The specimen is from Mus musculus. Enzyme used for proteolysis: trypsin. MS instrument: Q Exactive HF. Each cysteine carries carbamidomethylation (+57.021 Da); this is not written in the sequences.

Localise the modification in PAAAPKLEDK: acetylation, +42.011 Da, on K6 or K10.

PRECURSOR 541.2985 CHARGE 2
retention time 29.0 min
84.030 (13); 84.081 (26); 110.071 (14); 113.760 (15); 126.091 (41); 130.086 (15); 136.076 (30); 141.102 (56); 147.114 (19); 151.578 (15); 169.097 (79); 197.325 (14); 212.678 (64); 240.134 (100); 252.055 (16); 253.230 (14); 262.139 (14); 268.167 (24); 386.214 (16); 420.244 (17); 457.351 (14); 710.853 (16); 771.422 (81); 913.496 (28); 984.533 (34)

Modified at K6: PAAAPK[+42.0106]LEDK. A modification at K6 accounts for y(1) at 147.114 and y(2) at 262.139, whereas one at K10 does not.

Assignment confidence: 99%
Fragment annotation:
- Imm-K-NH3, 84.08
- Imm-K(ac)-NH3, 126.09
- y(1)-NH3, 130.09
- a(2), 141.10
- y(1), 147.11
- b(2), 169.10
- b(3), 240.13
- y(2), 262.14
- PK[+42.0106] internal, 268.17
- y(6)++, 386.21
- y(6), 771.42
- y(8), 913.50
- y(9), 984.53